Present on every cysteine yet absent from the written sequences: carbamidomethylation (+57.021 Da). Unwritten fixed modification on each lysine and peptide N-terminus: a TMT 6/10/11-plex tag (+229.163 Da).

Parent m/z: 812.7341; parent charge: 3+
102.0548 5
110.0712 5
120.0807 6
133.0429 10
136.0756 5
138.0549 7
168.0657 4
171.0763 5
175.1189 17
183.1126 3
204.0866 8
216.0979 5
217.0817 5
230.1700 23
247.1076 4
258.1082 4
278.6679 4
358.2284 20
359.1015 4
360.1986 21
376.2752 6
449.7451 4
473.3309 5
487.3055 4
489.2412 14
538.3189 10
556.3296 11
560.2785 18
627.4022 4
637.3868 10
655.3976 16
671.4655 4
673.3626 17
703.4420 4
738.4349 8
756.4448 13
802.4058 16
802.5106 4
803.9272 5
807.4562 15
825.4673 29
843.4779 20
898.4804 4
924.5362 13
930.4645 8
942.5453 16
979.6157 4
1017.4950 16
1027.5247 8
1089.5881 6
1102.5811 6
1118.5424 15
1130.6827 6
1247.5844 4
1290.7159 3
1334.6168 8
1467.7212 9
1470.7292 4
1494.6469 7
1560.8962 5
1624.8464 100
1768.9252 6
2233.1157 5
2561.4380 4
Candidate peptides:
1. QPTVTSVCSETSQELAEGQR (confident, 99%)
PTMs: only the fixed ones; Molecular formula: C96[13C]4H167N28[15N]O39S; Calculated monoisotopic mass: 2435.1801 Da; Precursor mass error: +0.1 ppm; Share of listed intensity explained: 59%; Cleavages seen: 17 of 19; Taxon: Homo sapiens; Order not shown by the fragments: P2-T3, G18-Q19
Marked peaks:
102.0548 5 Imm-E
110.0712 5 n/a
120.0807 6 n/a
133.0429 10 Imm-C(cam)
136.0756 5 n/a
138.0549 7 n/a
168.0657 4 n/a
171.0763 5 n/a
175.1189 17 y1
183.1126 3 n/a
204.0866 8 n/a
216.0979 5 internal SQ
217.0817 5 internal SE
230.1700 23 intact tag
247.1076 4 n/a
258.1082 4 internal QE
278.6679 4 n/a
358.2284 20 b1
359.1015 4 n/a
360.1986 21 y3
376.2752 6 n/a
449.7451 4 n/a
473.3309 5 n/a
487.3055 4 n/a
489.2412 14 y4
538.3189 10 b3-H2O
556.3296 11 b3
560.2785 18 y5
627.4022 4 a4
637.3868 10 b4-H2O
655.3976 16 b4
671.4655 4 n/a
673.3626 17 y6
703.4420 4 n/a
738.4349 8 b5-H2O
756.4448 13 b5
802.4058 16 y7
802.5106 4 n/a
803.9272 5 n/a
807.4562 15 n/a
825.4673 29 b6-H2O
843.4779 20 b6
898.4804 4 n/a
924.5362 13 b7-H2O
930.4645 8 y8
942.5453 16 b7
979.6157 4 n/a
1017.4950 16 y9
1027.5247 8 n/a
1089.5881 6 n/a
1102.5811 6 b8
1118.5424 15 y10
1130.6827 6 n/a
1247.5844 4 y11
1290.7159 3 n/a
1334.6168 8 y12
1467.7212 9 n/a
1470.7292 4 n/a
1494.6469 7 y13
1560.8962 5 n/a
1624.8464 100 n/a
1768.9252 6 n/a
2233.1157 5 n/a
2561.4380 4 n/a

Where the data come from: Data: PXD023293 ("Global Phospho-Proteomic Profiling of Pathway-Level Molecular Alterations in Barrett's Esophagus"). Sample organism: Homo sapiens. The sample: material: esophageal biopsy; multiplexed: Barrett's esophagus, paired adjacent normal and non-Barrett's control biopsies. Digestion was done with trypsin. Analysis was carried out on Q Exactive HF-X. The software merged each recognised isotope cluster into one peak at charge 1.